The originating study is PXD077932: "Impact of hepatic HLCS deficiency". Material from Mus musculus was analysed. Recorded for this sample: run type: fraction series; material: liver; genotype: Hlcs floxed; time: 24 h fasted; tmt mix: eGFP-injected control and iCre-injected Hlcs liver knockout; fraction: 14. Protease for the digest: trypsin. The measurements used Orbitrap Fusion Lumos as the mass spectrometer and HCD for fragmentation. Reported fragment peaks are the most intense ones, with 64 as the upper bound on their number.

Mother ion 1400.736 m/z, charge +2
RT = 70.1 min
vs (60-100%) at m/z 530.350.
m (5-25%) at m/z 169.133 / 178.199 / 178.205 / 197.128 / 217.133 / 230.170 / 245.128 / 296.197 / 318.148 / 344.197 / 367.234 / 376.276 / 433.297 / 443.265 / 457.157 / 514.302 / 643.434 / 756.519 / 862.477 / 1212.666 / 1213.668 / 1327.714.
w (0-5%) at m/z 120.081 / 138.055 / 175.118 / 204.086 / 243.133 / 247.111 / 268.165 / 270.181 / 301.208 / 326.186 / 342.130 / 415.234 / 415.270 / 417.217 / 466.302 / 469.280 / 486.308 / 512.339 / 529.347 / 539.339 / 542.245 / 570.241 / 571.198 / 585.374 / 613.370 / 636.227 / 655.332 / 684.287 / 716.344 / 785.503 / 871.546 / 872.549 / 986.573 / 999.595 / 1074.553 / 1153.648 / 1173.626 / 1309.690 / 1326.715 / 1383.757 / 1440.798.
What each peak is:
- y1 +K(tmt), 376.28
- y2 +G, 433.30
- y3 +P, 530.35
- y4 +L, 643.43
- y5 +L, 756.52
- y6 +D, 871.55
- y7 +D, 986.57
- y9 +PE, 1212.67
- y10 +N, 1326.72
- b2 +FP, 245.13
- b3 +V, 344.20
- b4 +V, 443.27
- b5 +A, 514.30
- b6 +V, 613.37
- y3-H2O, 512.34
- y10-NH3, 1309.69
- b3-H2O, 326.19
- a2, 217.13
- a4, 415.27
- a5, 486.31
- a6, 585.37
- internal PV-CO, 169.13
- internal PV, 197.13
- internal EL, 243.13
- internal VM(ox), 247.11
- internal LPG, 268.17
- internal VVA, 270.18
- internal PVV, 296.20
- internal AVM(ox), 318.15
- internal PED, 342.13
- internal PVVA, 367.23
- internal VAVM(ox), 417.22
- internal PEDD, 457.16
- internal PVVAV, 466.30
- internal PEDDL, 570.24
- immonium F, 120.08
- tag ion, 230.17
- y6 isotope, 872.55
- y9 isotope, 1213.67
Putative peptide: FPVVAVM(ox)STGNELLNPEDDLLPGK(tmt)
Assignment confidence: confident
Mods: oxidation on M7 and a TMT 6/10/11-plex tag on K24 | Theoretical neutral mass: 2799.4567 Da | Intensity explained: 79% | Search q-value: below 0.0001 | Taxon: Mus musculus | Neutral mass: 2799.457 Da